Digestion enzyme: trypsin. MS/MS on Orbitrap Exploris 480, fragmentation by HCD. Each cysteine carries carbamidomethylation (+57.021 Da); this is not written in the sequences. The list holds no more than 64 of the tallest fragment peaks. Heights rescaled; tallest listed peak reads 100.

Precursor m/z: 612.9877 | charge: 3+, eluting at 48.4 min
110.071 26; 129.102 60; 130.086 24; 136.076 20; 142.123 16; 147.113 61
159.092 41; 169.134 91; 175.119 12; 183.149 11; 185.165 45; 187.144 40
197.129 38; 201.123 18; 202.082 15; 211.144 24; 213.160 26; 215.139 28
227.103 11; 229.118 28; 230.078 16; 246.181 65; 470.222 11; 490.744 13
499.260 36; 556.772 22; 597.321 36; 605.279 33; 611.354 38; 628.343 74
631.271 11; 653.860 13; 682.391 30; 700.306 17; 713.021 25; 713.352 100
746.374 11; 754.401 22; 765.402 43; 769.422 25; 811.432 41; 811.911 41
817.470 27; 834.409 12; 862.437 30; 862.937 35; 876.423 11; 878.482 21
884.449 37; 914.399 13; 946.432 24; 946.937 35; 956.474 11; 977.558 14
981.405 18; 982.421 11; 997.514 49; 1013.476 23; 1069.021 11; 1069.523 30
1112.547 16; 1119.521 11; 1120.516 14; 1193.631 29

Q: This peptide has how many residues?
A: 16 residues.

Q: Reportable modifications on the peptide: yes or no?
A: No, there is none to report.

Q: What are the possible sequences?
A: ITDSNISEVLHPEVQR
Probability: 0.99
Lower-ranked matches: -

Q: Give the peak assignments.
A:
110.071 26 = H immonium; 129.102 60 = n/a; 130.086 24 = n/a; 136.076 20 = n/a; 142.123 16 = n/a; 147.113 61 = n/a
159.092 41 = n/a; 169.134 91 = n/a; 175.119 12 = y1; 183.149 11 = n/a; 185.165 45 = n/a; 187.144 40 = a2
197.129 38 = b2-H2O; 201.123 18 = n/a; 202.082 15 = n/a; 211.144 24 = n/a; 213.160 26 = n/a; 215.139 28 = b2
227.103 11 = n/a; 229.118 28 = n/a; 230.078 16 = n/a; 246.181 65 = n/a; 470.222 11 = n/a; 490.744 13 = n/a
499.260 36 = n/a; 556.772 22 = n/a; 597.321 36 = y10(2+); 605.279 33 = n/a; 611.354 38 = n/a; 628.343 74 = y5
631.271 11 = n/a; 653.860 13 = y11(2+); 682.391 30 = n/a; 700.306 17 = n/a; 713.021 25 = n/a; 713.352 100 = b7-H2O
746.374 11 = n/a; 754.401 22 = y13(2+); 765.402 43 = y6; 769.422 25 = n/a; 811.432 41 = n/a; 811.911 41 = y14(2+)
817.470 27 = n/a; 834.409 12 = n/a; 862.437 30 = y15(2+); 862.937 35 = y15(2+) M+1; 876.423 11 = n/a; 878.482 21 = y7
884.449 37 = n/a; 914.399 13 = n/a; 946.432 24 = n/a; 946.937 35 = n/a; 956.474 11 = n/a; 977.558 14 = y8
981.405 18 = n/a; 982.421 11 = n/a; 997.514 49 = n/a; 1013.476 23 = n/a; 1069.021 11 = n/a; 1069.523 30 = n/a
1112.547 16 = n/a; 1119.521 11 = n/a; 1120.516 14 = n/a; 1193.631 29 = y10